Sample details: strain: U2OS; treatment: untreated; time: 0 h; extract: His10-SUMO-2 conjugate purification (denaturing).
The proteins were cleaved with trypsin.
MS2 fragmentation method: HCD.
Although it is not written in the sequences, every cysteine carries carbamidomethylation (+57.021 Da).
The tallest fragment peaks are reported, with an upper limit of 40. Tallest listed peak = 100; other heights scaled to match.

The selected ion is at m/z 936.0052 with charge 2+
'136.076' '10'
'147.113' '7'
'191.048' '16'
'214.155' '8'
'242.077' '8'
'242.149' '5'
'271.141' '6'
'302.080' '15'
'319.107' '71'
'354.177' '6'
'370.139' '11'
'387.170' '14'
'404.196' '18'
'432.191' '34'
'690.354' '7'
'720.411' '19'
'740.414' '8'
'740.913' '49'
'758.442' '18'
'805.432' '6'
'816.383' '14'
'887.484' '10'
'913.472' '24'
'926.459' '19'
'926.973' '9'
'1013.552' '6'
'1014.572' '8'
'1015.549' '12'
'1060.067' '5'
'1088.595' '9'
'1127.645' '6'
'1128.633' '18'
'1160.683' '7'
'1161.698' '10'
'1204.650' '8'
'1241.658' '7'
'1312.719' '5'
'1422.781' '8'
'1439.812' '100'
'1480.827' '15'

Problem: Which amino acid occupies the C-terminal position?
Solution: That is lysine (K).

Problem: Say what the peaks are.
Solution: y1 +K at 147.113; y7 at 758.442; y8 +E at 887.484; y9 +Q at 1015.549; y10 +L at 1128.633; y13 +PTL at 1439.812; y13^2+ at 720.411; b1 +(carb)-M(ox) at 191.048; b2 +Q at 319.107; b3 +I at 432.191; y13-NH3 at 1422.781; b2-NH3 at 302.080; a3 at 404.196; internal QI-CO at 214.155; internal QI at 242.149

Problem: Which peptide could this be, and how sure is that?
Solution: {"(carb)-M(ox)QIPTLLQEPLSNSLK": "high"}

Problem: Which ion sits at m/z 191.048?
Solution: m/z 191.048 corresponds to b1, i.e. the first residue (M), charge 1+.

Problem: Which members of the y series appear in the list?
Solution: y1, y7, y8, y9, y10 and y13.